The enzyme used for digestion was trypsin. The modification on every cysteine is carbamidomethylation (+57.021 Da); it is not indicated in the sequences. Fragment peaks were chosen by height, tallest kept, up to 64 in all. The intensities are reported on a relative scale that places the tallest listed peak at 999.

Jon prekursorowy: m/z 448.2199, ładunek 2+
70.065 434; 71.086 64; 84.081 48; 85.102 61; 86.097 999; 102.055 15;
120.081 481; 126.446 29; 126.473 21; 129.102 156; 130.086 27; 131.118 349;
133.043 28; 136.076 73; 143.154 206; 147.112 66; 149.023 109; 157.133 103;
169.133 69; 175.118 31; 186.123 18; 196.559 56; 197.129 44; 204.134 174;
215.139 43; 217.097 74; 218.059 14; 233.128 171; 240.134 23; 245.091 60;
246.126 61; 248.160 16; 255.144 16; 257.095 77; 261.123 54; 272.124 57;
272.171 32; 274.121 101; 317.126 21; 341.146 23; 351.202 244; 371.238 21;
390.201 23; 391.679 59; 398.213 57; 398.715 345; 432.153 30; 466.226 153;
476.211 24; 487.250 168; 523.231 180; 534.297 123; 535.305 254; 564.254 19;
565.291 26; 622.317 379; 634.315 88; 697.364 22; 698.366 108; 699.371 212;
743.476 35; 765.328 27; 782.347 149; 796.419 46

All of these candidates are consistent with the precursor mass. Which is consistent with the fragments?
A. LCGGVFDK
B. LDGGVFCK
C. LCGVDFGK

Answer: C
Per candidate, the matched b and y ions number 6 for A, 3 for B and 9 for C.

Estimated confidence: high, 99%
Matched peaks:
84.08 K-NH3 immonium
86.10 L/I immonium
120.08 F immonium
129.10 y1-H2O
130.09 y1-NH3
133.04 C(cam) immonium
147.11 y1
186.12 y2-H2O
204.13 y2
218.06 internal-CG
246.13 a2
272.12 internal-GVD
274.12 b2
317.13 internal-CGV
351.20 y3
391.68 y7^2
432.15 internal-CGVD
466.23 y4
565.29 y5
622.32 y6
765.33 y7-NH3
782.35 y7